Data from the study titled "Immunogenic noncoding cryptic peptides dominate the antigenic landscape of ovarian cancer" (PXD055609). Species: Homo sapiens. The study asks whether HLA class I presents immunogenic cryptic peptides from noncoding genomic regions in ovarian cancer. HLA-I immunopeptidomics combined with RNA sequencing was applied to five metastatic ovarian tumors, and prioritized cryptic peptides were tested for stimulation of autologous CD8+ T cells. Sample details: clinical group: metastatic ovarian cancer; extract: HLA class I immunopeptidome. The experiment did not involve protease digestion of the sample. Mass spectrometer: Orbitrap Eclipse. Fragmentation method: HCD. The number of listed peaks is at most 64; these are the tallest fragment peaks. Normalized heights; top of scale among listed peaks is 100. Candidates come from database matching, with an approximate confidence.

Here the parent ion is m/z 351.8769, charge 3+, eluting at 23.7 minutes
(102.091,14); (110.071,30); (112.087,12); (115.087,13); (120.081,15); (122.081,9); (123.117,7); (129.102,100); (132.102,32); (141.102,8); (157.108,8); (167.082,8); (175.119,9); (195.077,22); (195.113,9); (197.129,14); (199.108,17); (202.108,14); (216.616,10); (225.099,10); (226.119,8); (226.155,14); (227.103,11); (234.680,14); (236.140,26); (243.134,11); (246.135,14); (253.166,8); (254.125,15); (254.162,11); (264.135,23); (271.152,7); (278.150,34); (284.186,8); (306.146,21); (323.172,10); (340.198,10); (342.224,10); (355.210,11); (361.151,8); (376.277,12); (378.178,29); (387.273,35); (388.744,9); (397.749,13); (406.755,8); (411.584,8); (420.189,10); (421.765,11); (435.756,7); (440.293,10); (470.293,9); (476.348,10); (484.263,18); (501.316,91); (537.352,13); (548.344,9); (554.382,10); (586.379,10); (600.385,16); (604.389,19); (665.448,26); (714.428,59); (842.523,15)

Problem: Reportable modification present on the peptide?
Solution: No modifications to list.

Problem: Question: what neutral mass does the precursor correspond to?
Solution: 1052.609 Da, calculated as (m/z − 1.00728) × 3.

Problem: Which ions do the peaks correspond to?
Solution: 501.316: y4, 714.428: y6, 387.273: y3, 132.102: y1, 195.077: b2-NH3, 484.263: internal-NVNR, 600.385: y5, 842.523: y7, 112.087: immonium R-NH3, 421.765: y7++, 323.172: b3-NH3, 340.198: b3, 470.293: y8++

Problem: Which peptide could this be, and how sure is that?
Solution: NPKNVNRVL, 0.99

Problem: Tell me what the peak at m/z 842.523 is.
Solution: m/z 842.523 represents y7, namely the last 7 residues (KNVNRVL), charge 1+.

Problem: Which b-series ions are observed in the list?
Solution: b3.

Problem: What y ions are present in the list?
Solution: y1, y3, y4, y5, y6, y7 and y8.